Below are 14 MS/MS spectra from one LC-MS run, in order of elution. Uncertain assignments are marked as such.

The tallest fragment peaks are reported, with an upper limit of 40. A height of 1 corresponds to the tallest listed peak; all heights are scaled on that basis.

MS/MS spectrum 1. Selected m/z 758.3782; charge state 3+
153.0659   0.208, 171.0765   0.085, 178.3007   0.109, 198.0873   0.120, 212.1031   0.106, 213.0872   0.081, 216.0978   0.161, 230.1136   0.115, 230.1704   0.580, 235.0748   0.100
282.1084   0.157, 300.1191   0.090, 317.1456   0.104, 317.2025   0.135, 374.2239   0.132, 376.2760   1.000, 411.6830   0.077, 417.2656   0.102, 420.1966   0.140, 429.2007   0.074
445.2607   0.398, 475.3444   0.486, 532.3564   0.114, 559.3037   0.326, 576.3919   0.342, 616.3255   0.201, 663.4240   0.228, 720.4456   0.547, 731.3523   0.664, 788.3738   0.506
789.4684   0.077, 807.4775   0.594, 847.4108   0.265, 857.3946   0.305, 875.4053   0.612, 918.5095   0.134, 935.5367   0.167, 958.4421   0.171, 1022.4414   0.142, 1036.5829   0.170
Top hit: (tmt)-SGANGDGSM(ox)SQTQSGSTVK(tmt)
P(correct): 0.99
Monoisotopic mass: 2272.1007 Da
Share of listed intensity explained: 89%
Protein match: Protease 1 (P15636)
Specificity: one end was not made by the enzyme
Order not fixed by the main ion series: S10-Q11
Fragment assignments: 376.2760 [y1 +K(tmt)], 475.3444 [y2 +V], 576.3919 [y3 +T], 663.4240 [y4 +S], 720.4456 [y5 +G], 807.4775 [y6 +S], 935.5367 [y7 +Q], 1036.5829 [y8 +T], 317.2025 [b1 +(tmt)-S], 374.2239 [b2 +G], 445.2607 [b3 +A], 559.3037 [b4 +N], 616.3255 [b5 +G], 731.3523 [b6 +D], 788.3738 [b7 +G], 875.4053 [b8 +S], 1022.4414 [b9 +M(ox)], 789.4684 [y6-H2O], 918.5095 [y7-NH3], 857.3946 [b8-H2O], 958.4421 [b9-CH4SO], 417.2656 [a3], 847.4108 [a8], 198.0873 [internal SQ-H2O], 212.1031 [internal QT-H2O], 216.0978 [internal SQ], 230.1136 [internal QT], 235.0748 [internal SM(ox)], 317.1456 [internal SQT], 230.1704 [cleaved tag]

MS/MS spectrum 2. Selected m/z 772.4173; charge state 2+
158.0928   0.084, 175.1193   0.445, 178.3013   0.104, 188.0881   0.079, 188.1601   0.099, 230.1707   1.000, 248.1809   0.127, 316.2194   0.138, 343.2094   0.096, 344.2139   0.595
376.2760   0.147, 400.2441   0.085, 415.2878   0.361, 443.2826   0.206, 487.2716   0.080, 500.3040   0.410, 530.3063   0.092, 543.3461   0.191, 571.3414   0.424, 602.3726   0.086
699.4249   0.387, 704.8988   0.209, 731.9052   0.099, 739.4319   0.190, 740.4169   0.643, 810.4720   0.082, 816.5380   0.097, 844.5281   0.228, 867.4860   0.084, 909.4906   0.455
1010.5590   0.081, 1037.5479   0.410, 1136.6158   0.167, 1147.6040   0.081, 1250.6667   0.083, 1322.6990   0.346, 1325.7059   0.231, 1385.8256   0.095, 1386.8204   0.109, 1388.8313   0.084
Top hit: (tmt)-NVGAPAAGM(ox)NAAVR
P(correct): 0.99
Monoisotopic mass: 1542.8140 Da
Share of listed intensity explained: 66%
Specificity: one end was not made by the enzyme
Order not fixed by the main ion series: P5-A6, N10-V13
Fragment assignments: 175.1193 [y1 +R], 530.3063 [y5], 344.2139 [b1 +(tmt)-N], 443.2826 [b2 +V], 500.3040 [b3 +G], 571.3414 [b4 +A], 739.4319 [b6 +PA], 810.4720 [b7 +A], 867.4860 [b8 +G], 158.0928 [y1-NH3], 909.4906 [y10-CH4SO], 1037.5479 [y12-CH4SO], 1136.6158 [y13-CH4SO], 316.2194 [a1], 415.2878 [a2], 543.3461 [a4], 740.4169 [p-CH4SO++], 230.1707 [cleaved tag]

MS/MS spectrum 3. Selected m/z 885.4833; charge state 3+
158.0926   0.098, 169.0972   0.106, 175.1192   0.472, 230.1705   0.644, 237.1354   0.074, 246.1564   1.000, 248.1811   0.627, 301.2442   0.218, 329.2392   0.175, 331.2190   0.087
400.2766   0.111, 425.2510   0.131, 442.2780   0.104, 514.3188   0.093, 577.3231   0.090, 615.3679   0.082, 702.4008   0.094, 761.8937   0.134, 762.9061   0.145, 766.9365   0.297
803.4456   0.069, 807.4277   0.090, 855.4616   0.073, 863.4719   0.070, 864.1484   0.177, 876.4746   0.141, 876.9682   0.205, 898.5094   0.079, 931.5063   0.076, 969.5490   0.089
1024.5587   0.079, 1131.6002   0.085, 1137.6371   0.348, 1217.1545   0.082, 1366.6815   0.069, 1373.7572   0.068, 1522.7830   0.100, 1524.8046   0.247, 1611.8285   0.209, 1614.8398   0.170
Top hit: (tmt)-VANTSTQTM(ox)GPR(me2)PAAAAAAATPAVR
P(correct): 0.70
Runners-up: (tmt)-VANTSTQTMGP(ox)R(me2)PAAAAAAATPAVR [0.15]; anything else [0.15]
Fragment assignments for the leading candidate: 175.1192 [y1 +R], 442.2780 [y4 +PAV], 898.5094 [y10], 969.5490 [y11 +A], 1137.6371 [y13 +PA], 329.2392 [b1 +(tmt)-V], 400.2766 [b2 +A], 514.3188 [b3 +N], 615.3679 [b4 +T], 702.4008 [b5 +S], 803.4456 [b6 +T], 931.5063 [b7 +Q], 1614.8398 [b13], 158.0926 [y1-NH3], 425.2510 [y4-NH3], 301.2442 [a1], 864.1484 [p-CH4SO+++], 230.1705 [cleaved tag]

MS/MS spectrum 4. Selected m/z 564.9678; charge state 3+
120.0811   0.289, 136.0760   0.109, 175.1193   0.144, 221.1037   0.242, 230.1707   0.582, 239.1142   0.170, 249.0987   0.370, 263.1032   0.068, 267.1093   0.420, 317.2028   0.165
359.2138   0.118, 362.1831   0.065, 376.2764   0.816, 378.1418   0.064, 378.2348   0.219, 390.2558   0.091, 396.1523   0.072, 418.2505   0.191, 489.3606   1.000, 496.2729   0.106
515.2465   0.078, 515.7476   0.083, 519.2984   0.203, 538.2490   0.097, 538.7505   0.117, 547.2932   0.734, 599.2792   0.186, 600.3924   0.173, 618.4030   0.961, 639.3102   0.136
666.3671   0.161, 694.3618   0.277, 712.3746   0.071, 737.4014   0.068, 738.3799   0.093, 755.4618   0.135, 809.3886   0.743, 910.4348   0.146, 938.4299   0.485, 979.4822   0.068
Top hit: (tmt)-STEFN(deam)EHELK(tmt)
P(correct): 0.99
Monoisotopic mass: 1691.8772 Da
Share of listed intensity explained: 85%
Protein match: Visinin-like protein 1 (Vsnl1, P62761)
Order not fixed by the main ion series: none
Fragment assignments: 376.2764 [y1 +K(tmt)], 489.3606 [y2 +L], 618.4030 [y3 +E], 755.4618 [y4 +H], 378.2348 [y4++], 317.2028 [b1 +(tmt)-S], 418.2505 [b2 +T], 547.2932 [b3 +E], 694.3618 [b4 +F], 809.3886 [b5 +N(deam)], 938.4299 [b6 +E], 538.2490 [b7++ +H], 600.3924 [y3-H2O], 390.2558 [a2], 519.2984 [a3], 666.3671 [a4], 910.4348 [a6], 239.1142 [internal EH-CO], 249.0987 [internal EH-H2O], 263.1032 [internal FN(deam)], 267.1093 [internal EH], 378.1418 [internal EHE-H2O], 396.1523 [internal EHE], 120.0811 [immonium F], 230.1707 [cleaved tag], 538.7505 [b7++ isotope]

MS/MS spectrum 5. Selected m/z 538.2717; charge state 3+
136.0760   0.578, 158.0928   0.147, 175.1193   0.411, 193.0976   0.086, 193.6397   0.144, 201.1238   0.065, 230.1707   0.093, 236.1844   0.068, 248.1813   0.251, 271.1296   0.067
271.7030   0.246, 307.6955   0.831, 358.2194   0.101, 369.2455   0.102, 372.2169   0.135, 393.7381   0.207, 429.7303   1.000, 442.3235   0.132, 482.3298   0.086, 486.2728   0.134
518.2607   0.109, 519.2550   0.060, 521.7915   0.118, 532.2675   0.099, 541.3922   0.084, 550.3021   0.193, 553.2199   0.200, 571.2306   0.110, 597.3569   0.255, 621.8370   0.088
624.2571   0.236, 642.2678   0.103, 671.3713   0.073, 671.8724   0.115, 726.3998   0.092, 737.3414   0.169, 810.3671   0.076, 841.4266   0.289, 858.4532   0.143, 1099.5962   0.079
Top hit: (tmt)-C(cam)QYEALVETNR as its M+1 isotope
P(correct): 0.25
Runners-up: anything else [0.75]
Fragment assignments: 175.1193 [y1 +R], 519.2550 [y4 +ETN], 518.2607 [b2 +(tmt)-C(cam)Q], 810.3671 [b4 +YE], 158.0928 [y1-NH3], 532.2675 [p-NH3+++], 136.0760 [immonium Y], 230.1707 [cleaved tag]

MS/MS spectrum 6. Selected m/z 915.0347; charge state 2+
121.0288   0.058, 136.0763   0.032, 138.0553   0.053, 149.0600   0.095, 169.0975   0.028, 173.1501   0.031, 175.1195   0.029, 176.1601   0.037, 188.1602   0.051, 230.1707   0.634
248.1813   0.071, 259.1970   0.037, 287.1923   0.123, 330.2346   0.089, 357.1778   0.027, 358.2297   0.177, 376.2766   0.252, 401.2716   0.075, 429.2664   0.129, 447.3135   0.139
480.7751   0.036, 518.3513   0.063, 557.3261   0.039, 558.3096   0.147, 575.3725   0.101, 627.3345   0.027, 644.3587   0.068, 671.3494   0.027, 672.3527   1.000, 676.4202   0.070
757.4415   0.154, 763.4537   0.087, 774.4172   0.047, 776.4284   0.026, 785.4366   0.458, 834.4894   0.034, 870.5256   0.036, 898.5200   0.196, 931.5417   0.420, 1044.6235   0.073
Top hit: (tmt)-GAAQN(deam)IIPASTGAAK(tmt)
P(correct): 0.50
Runners-up: (tmt)-GAAQ(deam)NIIPASTGAAK(tmt) [0.50]
Fragment assignments for the leading candidate: 376.2766 [y1 +K(tmt)], 447.3135 [y2 +A], 518.3513 [y3 +A], 575.3725 [y4 +G], 676.4202 [y5 +T], 763.4537 [y6 +S], 834.4894 [y7 +A], 931.5417 [y8 +P], 1044.6235 [y9 +I], 287.1923 [b1 +(tmt)-G], 358.2297 [b2 +A], 429.2664 [b3 +A], 557.3261 [b4 +Q], 672.3527 [b5 +N(deam)], 785.4366 [b6 +I], 898.5200 [b7 +I], 259.1970 [a1], 330.2346 [a2], 401.2716 [a3], 644.3587 [a5], 757.4415 [a6], 870.5256 [a7], 169.0975 [internal PA], 357.1778 [internal QN(deam)I], 230.1707 [cleaved tag]

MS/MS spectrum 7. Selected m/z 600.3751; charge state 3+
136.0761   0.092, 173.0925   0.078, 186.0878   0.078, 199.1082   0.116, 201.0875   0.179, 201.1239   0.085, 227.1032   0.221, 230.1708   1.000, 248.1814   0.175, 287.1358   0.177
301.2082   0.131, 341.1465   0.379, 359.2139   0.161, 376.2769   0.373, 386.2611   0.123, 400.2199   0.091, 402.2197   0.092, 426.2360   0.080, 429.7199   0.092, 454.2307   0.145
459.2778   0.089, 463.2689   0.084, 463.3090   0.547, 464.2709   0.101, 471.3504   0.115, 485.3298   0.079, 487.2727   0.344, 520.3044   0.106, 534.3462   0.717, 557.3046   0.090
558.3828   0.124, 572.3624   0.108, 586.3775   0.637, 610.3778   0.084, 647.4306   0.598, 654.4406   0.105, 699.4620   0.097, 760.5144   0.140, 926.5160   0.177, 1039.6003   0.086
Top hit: DLK(tmt)PENLLLASK(tmt)
P(correct): 0.99
Monoisotopic mass: 1798.0970 Da
Share of listed intensity explained: 67%
Order not fixed by the main ion series: D1-K3, P4-N6
Fragment assignments: 376.2769 [y1 +K(tmt)], 463.3090 [y2 +S], 534.3462 [y3 +A], 647.4306 [y4 +L], 760.5144 [y5 +L], 586.3775 [b3 +DLK(tmt)], 926.5160 [b6 +PEN], 1039.6003 [b7 +L], 520.3044 [b7++], 201.1239 [a2], 558.3828 [a3], 199.1082 [internal PE-CO], 227.1032 [internal PE], 341.1465 [internal PEN], 454.2307 [internal PENL], 471.3504 [internal LK(tmt)], 230.1708 [cleaved tag]

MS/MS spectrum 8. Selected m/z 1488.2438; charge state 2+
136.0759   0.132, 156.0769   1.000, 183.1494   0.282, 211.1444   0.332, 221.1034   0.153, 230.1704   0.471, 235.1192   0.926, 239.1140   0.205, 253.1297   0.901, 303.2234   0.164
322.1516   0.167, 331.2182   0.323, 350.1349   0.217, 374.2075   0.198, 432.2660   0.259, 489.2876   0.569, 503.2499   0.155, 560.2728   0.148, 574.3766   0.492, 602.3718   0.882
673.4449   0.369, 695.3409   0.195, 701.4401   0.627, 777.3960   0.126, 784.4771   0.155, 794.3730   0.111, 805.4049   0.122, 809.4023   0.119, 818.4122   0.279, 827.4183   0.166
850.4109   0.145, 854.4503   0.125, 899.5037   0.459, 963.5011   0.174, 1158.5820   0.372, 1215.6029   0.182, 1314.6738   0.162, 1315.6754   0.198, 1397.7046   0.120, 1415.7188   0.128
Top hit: (tmt)-TTGIVM(ox)DSGDGVTHTVPIYEGYALPH
P(correct): 0.90
Monoisotopic mass: 2974.4585 Da
Share of listed intensity explained: 88%
Specificity: one end was not made by the enzyme
Order not fixed by the main ion series: M6-D7, S8-L24
Fragment assignments: 156.0769 [y1 +H], 253.1297 [y2 +P], 331.2182 [b1 +(tmt)-T], 432.2660 [b2 +T], 489.2876 [b3 +G], 602.3718 [b4 +I], 701.4401 [b5 +V], 963.5011 [b7 +M(ox)D], 235.1192 [y2-H2O], 784.4771 [b6-CH4SO], 899.5037 [b7-CH4SO], 1158.5820 [b10-CH4SO], 1215.6029 [b11-CH4SO], 1314.6738 [b12-CH4SO], 1415.7188 [b13-CH4SO], 850.4109 [b15-H2O++], 303.2234 [a1], 574.3766 [a4], 673.4449 [a5], 183.1494 [internal PI-CO], 211.1444 [internal PI], 221.1034 [internal TH-H2O], 239.1140 [internal TH], 350.1349 [internal YEG], 374.2075 [internal PIY], 503.2499 [internal PIYE], 560.2728 [internal PIYEG], 136.0759 [immonium Y], 230.1704 [cleaved tag], 1315.6754 [b12-CH4SO isotope]

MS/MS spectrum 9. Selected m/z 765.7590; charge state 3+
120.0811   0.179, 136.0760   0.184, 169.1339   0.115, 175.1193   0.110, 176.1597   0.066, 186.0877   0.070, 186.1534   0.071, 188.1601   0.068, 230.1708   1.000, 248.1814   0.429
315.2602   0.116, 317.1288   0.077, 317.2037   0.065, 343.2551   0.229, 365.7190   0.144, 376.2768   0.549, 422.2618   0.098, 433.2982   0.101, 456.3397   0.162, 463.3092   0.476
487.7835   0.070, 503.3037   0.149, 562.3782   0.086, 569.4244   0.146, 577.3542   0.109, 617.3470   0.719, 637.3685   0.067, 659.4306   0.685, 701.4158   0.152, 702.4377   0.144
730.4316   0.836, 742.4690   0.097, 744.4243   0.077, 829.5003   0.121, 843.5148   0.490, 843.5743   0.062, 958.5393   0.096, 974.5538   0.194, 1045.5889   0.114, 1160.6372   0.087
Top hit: (tmt)-SSVNLLMANLESM(ox)PVSK(tmt) as its M+1 isotope
P(correct): 0.98
Monoisotopic mass: 2293.2427 Da
Share of listed intensity explained: 68%
Protein match: Calcium-dependent secretion activator 1 (Cadps, Q80TJ1)
Order not fixed by the main ion series: S2-V3, N9-M13
Fragment assignments: 376.2768 [y1 +K(tmt)], 463.3092 [y2 +S], 562.3782 [y3 +V], 659.4306 [y4 +P], 317.2037 [b1 +(tmt)-S], 503.3037 [b3 +SV], 617.3470 [b4 +N], 730.4316 [b5 +L], 843.5148 [b6 +L], 974.5538 [b7 +M], 1045.5889 [b8 +A], 742.4690 [y5-CH4SO], 829.5003 [y6-CH4SO], 958.5393 [y7-CH4SO], 702.4377 [a5], 186.0877 [internal AN], 317.1288 [internal MAN], 230.1708 [cleaved tag]

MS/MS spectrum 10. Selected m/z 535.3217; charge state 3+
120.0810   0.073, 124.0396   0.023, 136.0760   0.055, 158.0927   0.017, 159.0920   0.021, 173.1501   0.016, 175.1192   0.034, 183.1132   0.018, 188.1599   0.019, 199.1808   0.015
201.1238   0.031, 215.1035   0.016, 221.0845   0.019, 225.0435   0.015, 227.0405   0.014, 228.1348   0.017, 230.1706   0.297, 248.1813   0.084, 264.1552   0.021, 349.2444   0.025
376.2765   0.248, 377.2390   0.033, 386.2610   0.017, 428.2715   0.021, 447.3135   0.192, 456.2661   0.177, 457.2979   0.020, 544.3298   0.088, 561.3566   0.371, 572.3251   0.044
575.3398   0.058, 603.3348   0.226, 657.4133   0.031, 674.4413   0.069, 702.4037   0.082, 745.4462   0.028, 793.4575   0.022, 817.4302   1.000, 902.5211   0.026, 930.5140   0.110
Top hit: (tmt)-PEFVDIINAK(tmt)
P(correct): 0.99
Monoisotopic mass: 1602.9387 Da
Share of listed intensity explained: 84%
Protein match: Triosephosphate isomerase (Tpi1, P17751)
Order not fixed by the main ion series: P1-E2
Fragment assignments: 376.2765 [y1 +K(tmt)], 447.3135 [y2 +A], 561.3566 [y3 +N], 674.4413 [y4 +I], 456.2661 [b2 +(tmt)-PE], 603.3348 [b3 +F], 702.4037 [b4 +V], 817.4302 [b5 +D], 930.5140 [b6 +I], 544.3298 [y3-NH3], 657.4133 [y4-NH3], 428.2715 [a2], 575.3398 [a3], 902.5211 [a6], 215.1035 [internal VD], 228.1348 [internal IN], 120.0810 [immonium F], 230.1706 [cleaved tag]

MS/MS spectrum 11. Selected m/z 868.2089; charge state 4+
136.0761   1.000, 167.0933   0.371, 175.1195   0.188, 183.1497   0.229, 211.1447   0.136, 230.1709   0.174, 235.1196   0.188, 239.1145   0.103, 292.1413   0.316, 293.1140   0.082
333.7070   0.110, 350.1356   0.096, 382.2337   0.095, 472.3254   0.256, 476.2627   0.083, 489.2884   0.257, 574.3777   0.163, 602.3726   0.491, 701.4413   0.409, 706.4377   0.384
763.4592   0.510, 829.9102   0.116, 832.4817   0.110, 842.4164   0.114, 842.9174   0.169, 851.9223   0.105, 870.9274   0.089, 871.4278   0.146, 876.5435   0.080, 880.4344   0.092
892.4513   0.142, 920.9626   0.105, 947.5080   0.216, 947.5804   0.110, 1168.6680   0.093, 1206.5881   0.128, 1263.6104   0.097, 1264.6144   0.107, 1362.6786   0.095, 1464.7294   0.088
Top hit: (tmt)-TTGIVMDSGDGVTHTVPIYEGYALPH(cam)AILR
P(correct): 0.40
Runners-up: anything else [0.60]
Fragment assignments: 175.1195 [y1 +R], 472.3254 [y4 +AIL], 333.7070 [y5++ +H(cam)], 763.4592 [y6 +P], 382.2337 [y6++], 876.5435 [y7 +L], 947.5804 [y8 +A], 489.2884 [b3 +(tmt)-TTG], 602.3726 [b4 +I], 701.4413 [b5 +V], 832.4817 [b6 +M], 947.5080 [b7 +D], 1206.5881 [b10 +SGD], 1263.6104 [b11 +G], 1362.6786 [b12 +V], 842.4164 [b15-H2O++], 574.3777 [a4], 183.1497 [internal PI-CO], 211.1447 [internal PI], 239.1145 [internal TH], 292.1413 [internal PH(cam)], 293.1140 [internal YE], 350.1356 [internal YEG], 476.2627 [internal ALPH(cam)], 136.0761 [immonium Y], 230.1709 [cleaved tag], 842.9174 [b15-H2O++ isotope], 1264.6144 [b11 isotope]

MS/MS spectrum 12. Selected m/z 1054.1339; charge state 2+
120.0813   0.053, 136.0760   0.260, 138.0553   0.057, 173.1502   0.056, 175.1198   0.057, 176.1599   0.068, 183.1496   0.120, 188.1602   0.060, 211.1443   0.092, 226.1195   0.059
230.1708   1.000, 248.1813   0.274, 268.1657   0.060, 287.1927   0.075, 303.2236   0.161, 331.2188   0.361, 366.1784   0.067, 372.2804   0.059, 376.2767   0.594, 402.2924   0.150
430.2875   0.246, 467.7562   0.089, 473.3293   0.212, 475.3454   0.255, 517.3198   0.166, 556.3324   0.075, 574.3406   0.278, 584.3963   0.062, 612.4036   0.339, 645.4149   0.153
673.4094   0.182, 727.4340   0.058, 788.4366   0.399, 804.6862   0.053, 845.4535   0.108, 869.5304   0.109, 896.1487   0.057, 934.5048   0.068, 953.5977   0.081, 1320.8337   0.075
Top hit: (tmt)-TVSGVN(deam)GPLVILDHVK(tmt)
P(correct): 0.90
Monoisotopic mass: 2106.2454 Da
Share of listed intensity explained: 73%
Protein match: V-type proton ATPase subunit B, brain isoform (Atp6v1b2, P62814)
Order not fixed by the main ion series: P8-V10
Fragment assignments: 376.2767 [y1 +K(tmt)], 475.3454 [y2 +V], 612.4036 [y3 +H], 727.4340 [y4 +D], 953.5977 [y6 +IL], 331.2188 [b1 +(tmt)-T], 430.2875 [b2 +V], 517.3198 [b3 +S], 574.3406 [b4 +G], 673.4094 [b5 +V], 788.4366 [b6 +N(deam)], 845.4535 [b7 +G], 556.3324 [b4-H2O], 303.2236 [a1], 402.2924 [a2], 645.4149 [a5], 183.1496 [internal PL-CO], 211.1443 [internal PL], 268.1657 [internal GPL], 366.1784 [internal LDH], 230.1708 [cleaved tag]

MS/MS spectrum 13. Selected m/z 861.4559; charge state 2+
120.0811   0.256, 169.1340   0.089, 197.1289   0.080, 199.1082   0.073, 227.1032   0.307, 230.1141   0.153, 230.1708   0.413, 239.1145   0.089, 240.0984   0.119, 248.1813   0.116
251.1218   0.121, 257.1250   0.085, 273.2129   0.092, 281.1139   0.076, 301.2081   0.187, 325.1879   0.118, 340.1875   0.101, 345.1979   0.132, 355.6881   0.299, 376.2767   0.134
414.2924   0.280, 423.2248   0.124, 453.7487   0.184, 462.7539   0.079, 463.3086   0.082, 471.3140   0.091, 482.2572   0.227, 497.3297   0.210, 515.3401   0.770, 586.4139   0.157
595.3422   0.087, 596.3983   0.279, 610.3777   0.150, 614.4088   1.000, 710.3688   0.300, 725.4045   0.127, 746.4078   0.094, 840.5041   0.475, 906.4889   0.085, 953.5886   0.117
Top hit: (tmt)-ALTVPELTQQMFD
P(correct): 0.99
Monoisotopic mass: 1720.8909 Da
Share of listed intensity explained: 65%
Specificity: one end was not made by the enzyme
Order not fixed by the main ion series: P5-E6, T8-M11, F12-D13
Fragment assignments: 281.1139 [y2 +FD], 301.2081 [b1 +(tmt)-A], 414.2924 [b2 +L], 515.3401 [b3 +T], 614.4088 [b4 +V], 840.5041 [b6 +PE], 953.5886 [b7 +L], 497.3297 [b3-H2O], 596.3983 [b4-H2O], 273.2129 [a1], 586.4139 [a4], 169.1340 [internal VP-CO], 197.1289 [internal VP], 199.1082 [internal PE-CO], 227.1032 [internal PE], 230.1141 [internal TQ], 257.1250 [internal QQ], 340.1875 [internal PEL], 120.0811 [immonium F], 230.1708 [cleaved tag]

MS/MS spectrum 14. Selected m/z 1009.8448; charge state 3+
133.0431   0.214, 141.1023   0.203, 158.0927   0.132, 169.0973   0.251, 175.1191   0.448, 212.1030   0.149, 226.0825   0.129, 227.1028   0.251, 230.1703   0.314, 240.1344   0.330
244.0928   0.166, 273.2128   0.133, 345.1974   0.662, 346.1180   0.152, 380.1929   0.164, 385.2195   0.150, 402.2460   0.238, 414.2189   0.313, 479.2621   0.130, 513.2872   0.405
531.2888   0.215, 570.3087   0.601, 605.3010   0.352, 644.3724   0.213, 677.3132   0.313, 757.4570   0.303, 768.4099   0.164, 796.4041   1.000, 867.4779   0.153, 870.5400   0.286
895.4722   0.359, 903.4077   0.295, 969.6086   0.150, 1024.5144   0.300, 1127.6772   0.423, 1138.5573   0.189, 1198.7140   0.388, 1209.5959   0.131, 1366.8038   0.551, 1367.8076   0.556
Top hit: no confident match

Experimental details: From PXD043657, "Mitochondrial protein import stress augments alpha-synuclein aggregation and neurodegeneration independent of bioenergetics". The origin of the sample is Mus musculus. Mouse model of Parkinson disease expressing A53T alpha-synuclein was compared with the same model carrying a mild mitochondrial protein import clogger (Ant1 mutant). Detergent-insoluble fractions of spinal cord were analysed by TMT proteomics to find co-aggregating mitochondrial proteins. Recorded for this sample: material: spinal cord, Triton X-100 insoluble fraction; extract: 0.5% Triton X-100 insoluble fraction. The protease here was trypsin. Spectra were acquired on Orbitrap Fusion Lumos.